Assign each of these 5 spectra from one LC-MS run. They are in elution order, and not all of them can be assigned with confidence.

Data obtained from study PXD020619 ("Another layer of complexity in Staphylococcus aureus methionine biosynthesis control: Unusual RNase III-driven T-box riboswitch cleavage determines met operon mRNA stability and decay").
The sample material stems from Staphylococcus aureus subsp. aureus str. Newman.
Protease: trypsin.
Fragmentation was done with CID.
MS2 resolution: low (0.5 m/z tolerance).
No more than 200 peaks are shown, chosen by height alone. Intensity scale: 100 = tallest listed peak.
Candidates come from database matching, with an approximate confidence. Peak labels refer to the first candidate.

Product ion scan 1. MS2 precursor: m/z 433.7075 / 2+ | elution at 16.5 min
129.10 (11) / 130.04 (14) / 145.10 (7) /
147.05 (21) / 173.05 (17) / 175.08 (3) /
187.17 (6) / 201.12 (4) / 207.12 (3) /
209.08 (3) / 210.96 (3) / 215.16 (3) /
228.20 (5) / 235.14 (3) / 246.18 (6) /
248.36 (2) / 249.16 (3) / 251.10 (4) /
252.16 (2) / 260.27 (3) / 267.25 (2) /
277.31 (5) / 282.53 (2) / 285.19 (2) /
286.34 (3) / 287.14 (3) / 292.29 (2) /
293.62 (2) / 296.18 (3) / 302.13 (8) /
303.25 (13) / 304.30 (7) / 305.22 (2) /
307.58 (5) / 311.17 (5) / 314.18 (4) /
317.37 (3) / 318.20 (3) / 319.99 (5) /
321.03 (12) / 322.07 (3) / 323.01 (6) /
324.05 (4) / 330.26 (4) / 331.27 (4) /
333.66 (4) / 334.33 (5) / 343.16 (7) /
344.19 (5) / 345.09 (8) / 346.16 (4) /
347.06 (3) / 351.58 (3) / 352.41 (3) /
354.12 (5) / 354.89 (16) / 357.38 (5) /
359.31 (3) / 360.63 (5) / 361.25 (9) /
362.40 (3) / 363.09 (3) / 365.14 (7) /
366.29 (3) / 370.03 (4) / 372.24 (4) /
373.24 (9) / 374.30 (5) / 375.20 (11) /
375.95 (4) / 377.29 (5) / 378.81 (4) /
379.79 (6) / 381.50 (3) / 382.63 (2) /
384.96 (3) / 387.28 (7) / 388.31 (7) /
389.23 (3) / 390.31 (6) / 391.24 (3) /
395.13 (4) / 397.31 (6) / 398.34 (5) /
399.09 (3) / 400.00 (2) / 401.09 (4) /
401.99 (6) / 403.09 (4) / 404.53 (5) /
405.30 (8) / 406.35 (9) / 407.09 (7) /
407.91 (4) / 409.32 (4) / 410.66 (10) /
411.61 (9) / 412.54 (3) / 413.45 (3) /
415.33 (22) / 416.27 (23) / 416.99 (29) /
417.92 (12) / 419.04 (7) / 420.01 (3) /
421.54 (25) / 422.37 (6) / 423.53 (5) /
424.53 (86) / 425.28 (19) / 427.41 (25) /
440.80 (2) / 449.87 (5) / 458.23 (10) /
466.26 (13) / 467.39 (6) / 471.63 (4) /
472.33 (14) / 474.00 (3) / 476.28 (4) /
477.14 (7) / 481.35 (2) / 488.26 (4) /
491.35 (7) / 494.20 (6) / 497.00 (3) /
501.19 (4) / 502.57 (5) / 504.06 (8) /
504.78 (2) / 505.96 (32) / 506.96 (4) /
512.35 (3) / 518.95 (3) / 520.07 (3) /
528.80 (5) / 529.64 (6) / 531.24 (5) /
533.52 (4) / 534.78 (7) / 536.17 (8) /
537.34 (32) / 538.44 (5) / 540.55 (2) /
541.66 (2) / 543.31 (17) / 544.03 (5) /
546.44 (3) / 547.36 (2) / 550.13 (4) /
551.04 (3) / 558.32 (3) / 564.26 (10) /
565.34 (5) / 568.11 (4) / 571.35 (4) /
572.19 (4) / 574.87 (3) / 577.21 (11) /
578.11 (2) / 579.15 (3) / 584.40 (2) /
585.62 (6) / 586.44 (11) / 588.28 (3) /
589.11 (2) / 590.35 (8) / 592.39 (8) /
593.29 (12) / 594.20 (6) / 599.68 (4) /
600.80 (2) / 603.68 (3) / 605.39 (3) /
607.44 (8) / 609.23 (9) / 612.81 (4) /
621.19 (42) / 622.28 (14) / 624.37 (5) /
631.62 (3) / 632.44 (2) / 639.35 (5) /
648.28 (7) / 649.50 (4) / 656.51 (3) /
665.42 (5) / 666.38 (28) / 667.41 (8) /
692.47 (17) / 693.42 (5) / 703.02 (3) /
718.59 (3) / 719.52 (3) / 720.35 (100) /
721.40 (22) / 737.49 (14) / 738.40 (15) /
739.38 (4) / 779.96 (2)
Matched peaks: {"147.05": "y1 +K", "246.18": "y2 +V", "303.25": "y3 +G", "466.26": "y4 +Y", "537.34": "y5 +A", "564.26": "b5", "621.19": "b6 +G", "720.35": "b7 +V", "129.10": "y1-H2O", "201.12": "b2-H2O", "302.13": "a3", "593.29": "a6", "424.53": "parent-H2O++", "538.44": "y5 iso1", "565.34": "b5 iso1", "622.28": "b6 iso1", "721.40": "b7 iso1"}
Peptide matches: {"M[Oxidation]AE[Dehydrated]AYGVK": "75%"}

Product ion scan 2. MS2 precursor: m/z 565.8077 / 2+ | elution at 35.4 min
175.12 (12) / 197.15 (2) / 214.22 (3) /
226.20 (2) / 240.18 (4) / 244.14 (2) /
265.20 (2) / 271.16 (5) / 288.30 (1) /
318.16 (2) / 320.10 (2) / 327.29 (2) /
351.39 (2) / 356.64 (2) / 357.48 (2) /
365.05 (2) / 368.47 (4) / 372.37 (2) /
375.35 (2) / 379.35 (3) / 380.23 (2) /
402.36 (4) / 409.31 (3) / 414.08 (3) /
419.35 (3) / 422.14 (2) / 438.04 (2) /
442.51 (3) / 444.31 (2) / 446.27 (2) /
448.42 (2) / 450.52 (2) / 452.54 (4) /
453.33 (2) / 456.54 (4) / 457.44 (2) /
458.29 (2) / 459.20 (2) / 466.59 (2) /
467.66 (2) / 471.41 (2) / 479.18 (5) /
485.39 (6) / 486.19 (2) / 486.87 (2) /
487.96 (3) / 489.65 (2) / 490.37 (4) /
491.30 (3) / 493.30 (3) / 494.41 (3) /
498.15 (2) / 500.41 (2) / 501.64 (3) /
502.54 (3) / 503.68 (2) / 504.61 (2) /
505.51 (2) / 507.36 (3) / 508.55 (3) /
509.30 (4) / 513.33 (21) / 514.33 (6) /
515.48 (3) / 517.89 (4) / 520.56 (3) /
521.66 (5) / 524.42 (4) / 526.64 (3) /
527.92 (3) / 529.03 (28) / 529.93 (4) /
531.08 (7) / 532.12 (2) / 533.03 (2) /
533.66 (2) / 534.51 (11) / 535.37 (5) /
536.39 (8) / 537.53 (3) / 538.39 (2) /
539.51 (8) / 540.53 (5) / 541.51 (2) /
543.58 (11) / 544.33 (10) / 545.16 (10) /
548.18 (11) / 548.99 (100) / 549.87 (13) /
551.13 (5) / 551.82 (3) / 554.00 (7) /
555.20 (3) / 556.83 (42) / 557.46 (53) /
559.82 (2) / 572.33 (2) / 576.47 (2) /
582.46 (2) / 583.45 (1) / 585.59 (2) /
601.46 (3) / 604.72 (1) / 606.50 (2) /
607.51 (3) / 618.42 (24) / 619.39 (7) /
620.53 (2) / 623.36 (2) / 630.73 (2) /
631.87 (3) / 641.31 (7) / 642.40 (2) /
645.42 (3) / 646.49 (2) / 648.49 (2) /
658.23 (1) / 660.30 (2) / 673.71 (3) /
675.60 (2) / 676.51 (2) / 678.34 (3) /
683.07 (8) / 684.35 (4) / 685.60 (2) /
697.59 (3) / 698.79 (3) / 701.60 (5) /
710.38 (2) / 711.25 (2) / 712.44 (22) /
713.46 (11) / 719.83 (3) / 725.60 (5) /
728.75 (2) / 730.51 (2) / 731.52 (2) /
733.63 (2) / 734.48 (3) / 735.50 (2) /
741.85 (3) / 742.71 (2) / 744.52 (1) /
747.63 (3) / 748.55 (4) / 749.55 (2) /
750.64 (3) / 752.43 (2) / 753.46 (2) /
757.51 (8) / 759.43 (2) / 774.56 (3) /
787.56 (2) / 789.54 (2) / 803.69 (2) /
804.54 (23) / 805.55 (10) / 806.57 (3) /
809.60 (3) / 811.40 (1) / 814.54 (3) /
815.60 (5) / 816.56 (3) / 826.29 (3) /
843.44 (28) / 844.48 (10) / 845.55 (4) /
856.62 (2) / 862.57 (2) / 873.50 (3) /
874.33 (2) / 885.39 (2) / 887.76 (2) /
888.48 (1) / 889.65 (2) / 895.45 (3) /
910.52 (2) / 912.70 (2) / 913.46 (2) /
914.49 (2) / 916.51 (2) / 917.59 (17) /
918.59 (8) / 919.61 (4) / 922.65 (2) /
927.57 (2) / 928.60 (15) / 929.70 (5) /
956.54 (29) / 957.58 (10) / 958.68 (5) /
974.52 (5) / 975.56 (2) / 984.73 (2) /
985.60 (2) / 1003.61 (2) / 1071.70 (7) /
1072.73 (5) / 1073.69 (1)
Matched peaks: {"175.12": "y1 +R", "419.35": "y3 +ML", "490.37": "y4 +A", "618.42": "y6 +GA", "804.54": "y8 +GE", "917.59": "y9 +I", "214.22": "b1 +[Carbamidomethyl]-R", "327.29": "b2 +I", "513.33": "b4 +GE", "641.31": "b6 +GA", "712.44": "b7 +A", "843.44": "b8 +M", "956.54": "b9 +L", "544.33": "y5-NH3", "623.36": "b6-H2O", "485.39": "a4", "928.60": "a9", "556.83": "parent-H2O++", "514.33": "b4 iso1", "619.39": "y6 iso1", "642.40": "b6 iso1", "713.46": "b7 iso1", "805.55": "y8 iso1", "844.48": "b8 iso1", "918.59": "y9 iso1", "957.58": "b9 iso1"}
Peptide matches: {"[Carbamidomethyl]-RIGEGAAMLR": "60%", "RIGE[Carbamidomethyl]GAAMLR": "5%"}
Same sequence; the site is what is uncertain.

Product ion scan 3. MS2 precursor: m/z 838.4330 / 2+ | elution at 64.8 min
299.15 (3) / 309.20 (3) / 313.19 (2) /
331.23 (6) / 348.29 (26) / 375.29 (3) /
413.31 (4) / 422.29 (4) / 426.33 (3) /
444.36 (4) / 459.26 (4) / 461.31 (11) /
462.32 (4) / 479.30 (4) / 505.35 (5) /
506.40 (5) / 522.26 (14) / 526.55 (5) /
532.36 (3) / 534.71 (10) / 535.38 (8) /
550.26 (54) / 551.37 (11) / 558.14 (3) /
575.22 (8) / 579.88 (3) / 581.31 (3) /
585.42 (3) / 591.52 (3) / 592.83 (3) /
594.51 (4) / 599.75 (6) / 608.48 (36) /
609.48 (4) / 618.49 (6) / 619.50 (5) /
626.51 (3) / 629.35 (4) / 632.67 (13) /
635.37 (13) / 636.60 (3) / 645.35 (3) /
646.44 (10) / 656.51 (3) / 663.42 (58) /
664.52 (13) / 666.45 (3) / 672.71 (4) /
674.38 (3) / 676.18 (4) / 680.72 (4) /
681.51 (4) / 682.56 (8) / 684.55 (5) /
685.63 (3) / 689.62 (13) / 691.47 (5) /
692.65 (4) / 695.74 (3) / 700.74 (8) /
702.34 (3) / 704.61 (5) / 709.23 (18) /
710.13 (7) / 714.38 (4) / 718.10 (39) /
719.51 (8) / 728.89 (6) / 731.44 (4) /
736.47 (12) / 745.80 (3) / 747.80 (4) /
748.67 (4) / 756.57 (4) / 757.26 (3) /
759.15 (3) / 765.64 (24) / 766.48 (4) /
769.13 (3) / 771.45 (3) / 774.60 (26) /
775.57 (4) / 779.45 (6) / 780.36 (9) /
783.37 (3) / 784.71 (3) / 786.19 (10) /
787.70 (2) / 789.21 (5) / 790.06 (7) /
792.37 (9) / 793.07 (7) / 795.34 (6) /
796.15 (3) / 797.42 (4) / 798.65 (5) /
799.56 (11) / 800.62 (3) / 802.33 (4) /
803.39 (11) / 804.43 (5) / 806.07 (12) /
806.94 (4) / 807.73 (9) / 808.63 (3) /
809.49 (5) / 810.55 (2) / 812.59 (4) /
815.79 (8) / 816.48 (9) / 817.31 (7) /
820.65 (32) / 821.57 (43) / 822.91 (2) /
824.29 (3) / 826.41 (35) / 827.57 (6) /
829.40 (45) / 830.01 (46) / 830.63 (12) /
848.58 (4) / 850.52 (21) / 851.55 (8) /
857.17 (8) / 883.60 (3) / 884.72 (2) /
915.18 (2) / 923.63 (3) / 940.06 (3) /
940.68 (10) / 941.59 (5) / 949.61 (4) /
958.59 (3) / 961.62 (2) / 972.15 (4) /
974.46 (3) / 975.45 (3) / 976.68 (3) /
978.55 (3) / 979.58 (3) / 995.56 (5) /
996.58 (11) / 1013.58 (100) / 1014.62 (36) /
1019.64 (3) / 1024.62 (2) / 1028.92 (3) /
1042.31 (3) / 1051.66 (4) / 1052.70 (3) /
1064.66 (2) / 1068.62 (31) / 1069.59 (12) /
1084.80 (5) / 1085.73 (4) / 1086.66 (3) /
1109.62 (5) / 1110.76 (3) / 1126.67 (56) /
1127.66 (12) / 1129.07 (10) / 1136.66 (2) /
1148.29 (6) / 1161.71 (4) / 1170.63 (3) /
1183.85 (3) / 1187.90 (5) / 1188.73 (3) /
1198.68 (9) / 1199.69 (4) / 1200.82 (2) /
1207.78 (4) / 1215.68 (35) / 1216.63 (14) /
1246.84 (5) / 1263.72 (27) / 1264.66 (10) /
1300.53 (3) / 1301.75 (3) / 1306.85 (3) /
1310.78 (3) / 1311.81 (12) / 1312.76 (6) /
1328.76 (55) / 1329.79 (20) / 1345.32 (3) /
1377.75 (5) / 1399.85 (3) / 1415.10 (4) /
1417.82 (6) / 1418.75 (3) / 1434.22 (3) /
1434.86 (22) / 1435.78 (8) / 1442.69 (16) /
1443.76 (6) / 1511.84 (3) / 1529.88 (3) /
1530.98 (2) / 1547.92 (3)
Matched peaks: {"348.29": "y3 +NSK", "461.31": "y4 +I", "608.48": "y5 +F", "736.47": "y6 +Q", "850.52": "y7 +N", "1013.58": "y8 +Y", "1126.67": "y9 +I", "1263.72": "y10 +H", "632.67": "y10++", "1377.75": "y11 +N", "689.62": "y11++", "1434.86": "y12 +G", "718.10": "y12++", "1547.92": "y13 +L", "774.60": "y13++", "299.15": "b3 +[Carbamidomethyl]-ALG", "413.31": "b4 +N", "550.26": "b5 +H", "663.42": "b6 +I", "826.41": "b7 +Y", "940.68": "b8 +N", "1068.62": "b9 +Q", "1215.68": "b10 +F", "1328.76": "b11 +I", "1442.69": "b12 +N", "331.23": "y3-NH3", "444.36": "y4-NH3", "995.56": "y8-H2O", "996.58": "y8-NH3", "1109.62": "y9-NH3", "532.36": "b5-H2O", "646.44": "b6-NH3", "809.49": "b7-NH3", "1198.68": "b10-NH3", "1310.78": "b11-H2O", "1311.81": "b11-NH3", "1511.84": "b13-H2O", "522.26": "a5", "635.37": "a6", "765.64": "b13++ or y13-H2O++", "829.40": "parent-H2O++", "462.32": "y4 iso1", "551.37": "b5 iso1", "609.48": "y5 iso1", "664.52": "b6 iso1", "810.55": "b7-NH3 iso1", "827.57": "b7 iso1", "851.55": "y7 iso1", "941.59": "b8 iso1", "1014.62": "y8 iso1", "1069.59": "b9 iso1", "1110.76": "y9-NH3 iso1", "1127.66": "y9 iso1", "1199.69": "b10-NH3 iso1", "1216.63": "b10 iso1", "1264.66": "y10 iso1", "1312.76": "b11-NH3 iso1", "1329.79": "b11 iso1", "1435.78": "y12 iso1", "1443.76": "b12 iso1"}
Peptide matches: {"[Carbamidomethyl]-ALGNHIYNQFINSK": "70%"}

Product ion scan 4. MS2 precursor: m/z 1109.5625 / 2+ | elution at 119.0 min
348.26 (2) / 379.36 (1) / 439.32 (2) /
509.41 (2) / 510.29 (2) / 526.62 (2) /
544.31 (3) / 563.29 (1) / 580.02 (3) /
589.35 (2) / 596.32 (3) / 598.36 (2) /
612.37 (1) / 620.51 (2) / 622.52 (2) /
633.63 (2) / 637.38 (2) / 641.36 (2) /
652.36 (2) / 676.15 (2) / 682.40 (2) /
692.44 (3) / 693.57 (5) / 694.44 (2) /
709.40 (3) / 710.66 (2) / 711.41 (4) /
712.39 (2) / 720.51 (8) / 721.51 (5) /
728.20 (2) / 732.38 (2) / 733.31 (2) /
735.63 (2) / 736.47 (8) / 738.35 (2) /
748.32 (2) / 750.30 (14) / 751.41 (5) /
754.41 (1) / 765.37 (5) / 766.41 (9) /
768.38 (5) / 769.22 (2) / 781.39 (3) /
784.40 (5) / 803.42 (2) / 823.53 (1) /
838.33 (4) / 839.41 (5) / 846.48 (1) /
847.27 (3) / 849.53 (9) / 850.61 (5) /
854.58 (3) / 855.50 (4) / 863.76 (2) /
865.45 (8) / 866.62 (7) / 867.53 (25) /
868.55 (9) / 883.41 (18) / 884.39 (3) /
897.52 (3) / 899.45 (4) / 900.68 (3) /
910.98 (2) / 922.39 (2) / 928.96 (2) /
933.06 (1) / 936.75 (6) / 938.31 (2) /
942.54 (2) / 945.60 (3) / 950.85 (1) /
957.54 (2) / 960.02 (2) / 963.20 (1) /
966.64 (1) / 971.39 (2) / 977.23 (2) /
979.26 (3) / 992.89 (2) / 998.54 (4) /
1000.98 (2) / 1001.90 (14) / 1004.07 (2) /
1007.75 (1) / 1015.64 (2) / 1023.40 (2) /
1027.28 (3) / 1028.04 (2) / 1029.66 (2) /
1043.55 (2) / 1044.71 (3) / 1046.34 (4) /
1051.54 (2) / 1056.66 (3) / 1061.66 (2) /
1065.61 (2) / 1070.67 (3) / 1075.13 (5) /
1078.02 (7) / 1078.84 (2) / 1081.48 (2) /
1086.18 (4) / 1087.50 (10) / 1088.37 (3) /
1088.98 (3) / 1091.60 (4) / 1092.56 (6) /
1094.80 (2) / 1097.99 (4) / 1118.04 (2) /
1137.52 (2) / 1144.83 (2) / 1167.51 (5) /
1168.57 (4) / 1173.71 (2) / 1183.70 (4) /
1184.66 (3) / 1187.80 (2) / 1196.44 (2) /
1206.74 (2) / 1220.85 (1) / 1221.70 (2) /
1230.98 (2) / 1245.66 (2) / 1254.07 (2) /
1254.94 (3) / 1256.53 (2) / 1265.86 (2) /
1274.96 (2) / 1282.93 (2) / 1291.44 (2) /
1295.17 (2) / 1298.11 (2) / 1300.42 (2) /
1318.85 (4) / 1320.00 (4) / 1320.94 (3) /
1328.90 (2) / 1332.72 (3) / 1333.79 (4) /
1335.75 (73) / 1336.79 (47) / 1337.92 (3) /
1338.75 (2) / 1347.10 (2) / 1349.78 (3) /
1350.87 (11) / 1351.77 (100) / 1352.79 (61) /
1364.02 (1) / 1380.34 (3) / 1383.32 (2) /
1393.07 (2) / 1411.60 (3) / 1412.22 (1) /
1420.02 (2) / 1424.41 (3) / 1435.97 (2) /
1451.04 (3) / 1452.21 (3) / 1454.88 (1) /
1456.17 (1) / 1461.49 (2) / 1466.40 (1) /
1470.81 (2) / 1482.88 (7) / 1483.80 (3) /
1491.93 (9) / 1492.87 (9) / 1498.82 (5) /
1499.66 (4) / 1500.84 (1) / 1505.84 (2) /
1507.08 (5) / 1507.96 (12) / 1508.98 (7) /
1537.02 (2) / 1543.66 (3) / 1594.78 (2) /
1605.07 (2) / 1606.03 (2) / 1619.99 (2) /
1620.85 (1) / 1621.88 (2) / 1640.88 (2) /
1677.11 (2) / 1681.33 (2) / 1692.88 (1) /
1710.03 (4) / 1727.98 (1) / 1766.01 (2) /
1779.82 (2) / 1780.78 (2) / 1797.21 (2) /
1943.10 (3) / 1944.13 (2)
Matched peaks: {"439.32": "y3 +YEK", "720.51": "y6 +PIA", "883.41": "y7 +Y", "1351.77": "y12", "1507.96": "y14 +GV", "598.36": "b5", "711.41": "b6 +L", "768.38": "b7 +G", "867.53": "b8 +V", "1335.75": "b13", "1498.82": "b14 +Y", "1943.10": "b18", "865.45": "y7-H2O", "1221.70": "y11-NH3", "1333.79": "y12-H2O", "750.30": "b7-H2O", "849.53": "b8-H2O", "839.41": "a8", "712.39": "b6 iso1", "751.41": "b7-H2O iso1", "769.22": "b7 iso1", "850.61": "b8-H2O iso1", "868.55": "b8 iso1", "884.39": "y7 iso1", "1336.79": "b13 iso1", "1352.79": "y12 iso1", "1499.66": "b14 iso1", "1508.98": "y14 iso1", "1944.13": "b18 iso1"}
Peptide matches: {"SYFEALGVP[Oxidation]AGQVYPIAYEK": "45%"}

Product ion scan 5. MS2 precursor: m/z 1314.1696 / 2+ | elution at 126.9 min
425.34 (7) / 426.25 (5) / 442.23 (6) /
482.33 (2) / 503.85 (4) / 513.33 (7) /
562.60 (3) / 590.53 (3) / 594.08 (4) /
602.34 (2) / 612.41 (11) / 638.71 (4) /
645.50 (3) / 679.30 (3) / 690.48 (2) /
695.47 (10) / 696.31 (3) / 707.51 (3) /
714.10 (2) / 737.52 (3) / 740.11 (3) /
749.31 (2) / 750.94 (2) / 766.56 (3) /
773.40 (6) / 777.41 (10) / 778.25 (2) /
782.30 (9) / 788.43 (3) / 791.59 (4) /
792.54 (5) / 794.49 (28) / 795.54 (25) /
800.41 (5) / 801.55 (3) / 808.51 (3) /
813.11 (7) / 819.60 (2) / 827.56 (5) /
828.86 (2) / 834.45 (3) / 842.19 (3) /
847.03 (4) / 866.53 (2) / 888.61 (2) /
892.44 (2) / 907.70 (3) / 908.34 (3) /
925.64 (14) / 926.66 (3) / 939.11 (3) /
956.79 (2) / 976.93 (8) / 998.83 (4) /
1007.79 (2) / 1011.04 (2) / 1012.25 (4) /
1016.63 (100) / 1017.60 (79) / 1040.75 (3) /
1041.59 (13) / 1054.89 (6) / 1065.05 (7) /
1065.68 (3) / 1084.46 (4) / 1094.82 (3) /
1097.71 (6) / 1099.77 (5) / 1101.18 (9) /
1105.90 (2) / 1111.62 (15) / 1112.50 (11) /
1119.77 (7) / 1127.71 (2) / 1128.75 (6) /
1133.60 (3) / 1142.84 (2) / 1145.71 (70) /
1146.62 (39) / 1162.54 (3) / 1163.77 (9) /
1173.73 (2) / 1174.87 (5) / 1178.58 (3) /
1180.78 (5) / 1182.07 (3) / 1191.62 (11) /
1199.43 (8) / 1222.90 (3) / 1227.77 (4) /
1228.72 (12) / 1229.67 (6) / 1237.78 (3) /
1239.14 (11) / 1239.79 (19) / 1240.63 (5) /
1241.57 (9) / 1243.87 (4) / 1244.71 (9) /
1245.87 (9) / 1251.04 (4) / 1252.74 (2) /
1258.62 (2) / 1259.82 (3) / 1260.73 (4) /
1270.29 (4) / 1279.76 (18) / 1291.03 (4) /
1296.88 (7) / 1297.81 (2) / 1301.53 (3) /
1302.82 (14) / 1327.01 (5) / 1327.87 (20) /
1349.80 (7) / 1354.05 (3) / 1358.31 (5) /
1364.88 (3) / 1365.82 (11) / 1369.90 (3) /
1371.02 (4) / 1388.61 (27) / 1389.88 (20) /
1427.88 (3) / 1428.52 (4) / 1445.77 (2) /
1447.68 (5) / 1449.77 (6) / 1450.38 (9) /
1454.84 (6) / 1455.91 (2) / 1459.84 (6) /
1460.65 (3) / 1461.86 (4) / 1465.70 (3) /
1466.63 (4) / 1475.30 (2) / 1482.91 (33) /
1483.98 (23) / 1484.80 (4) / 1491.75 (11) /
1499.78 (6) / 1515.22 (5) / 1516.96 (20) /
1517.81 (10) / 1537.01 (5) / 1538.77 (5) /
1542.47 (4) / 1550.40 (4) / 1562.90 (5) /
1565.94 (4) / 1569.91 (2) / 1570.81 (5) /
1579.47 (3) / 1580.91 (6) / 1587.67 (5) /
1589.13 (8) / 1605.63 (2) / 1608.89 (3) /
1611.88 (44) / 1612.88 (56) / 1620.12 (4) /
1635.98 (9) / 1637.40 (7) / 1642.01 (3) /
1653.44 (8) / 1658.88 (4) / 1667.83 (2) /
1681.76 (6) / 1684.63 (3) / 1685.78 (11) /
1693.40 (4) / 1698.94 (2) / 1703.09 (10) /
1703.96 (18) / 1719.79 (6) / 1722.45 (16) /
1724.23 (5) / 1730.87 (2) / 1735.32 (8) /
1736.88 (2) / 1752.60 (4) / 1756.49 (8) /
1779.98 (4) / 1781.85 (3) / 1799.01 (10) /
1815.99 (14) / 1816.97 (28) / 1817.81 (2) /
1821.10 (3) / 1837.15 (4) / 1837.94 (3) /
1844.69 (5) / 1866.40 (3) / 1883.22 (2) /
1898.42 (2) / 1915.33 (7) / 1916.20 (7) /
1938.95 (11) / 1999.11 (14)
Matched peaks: {"690.48": "y5", "791.59": "y6 +T", "1016.63": "y8 +PQ", "1145.71": "y9 +E", "1244.71": "y10 +V", "1516.96": "y13 +QSG", "1703.09": "y15 +DA", "1815.99": "y16 +L", "513.33": "b5", "612.41": "b6 +V", "925.64": "b9 +TVL", "1040.75": "b10 +D", "1111.62": "b11 +A", "1239.79": "b12 +Q", "1482.91": "b15 +SGV", "1611.88": "b16 +E", "1127.71": "y9-H2O", "1499.78": "y13-NH3", "1569.91": "y14-H2O", "1570.81": "y14-NH3", "1685.78": "y15-NH3", "1799.01": "y16-NH3", "1999.11": "y18-NH3", "695.47": "b7-H2O", "794.49": "b8-H2O", "907.70": "b9-H2O", "1365.82": "b14-H2O", "696.31": "b7-H2O iso1", "926.66": "b9 iso1", "1017.60": "y8 iso1", "1112.50": "b11 iso1", "1146.62": "y9 iso1", "1240.63": "b12 iso1", "1483.98": "b15 iso1", "1517.81": "y13 iso1"}
Peptide matches: {"[Carbamidomethyl]-VLDGAVTVLDAQSGVEPQTETVWR": "75%"}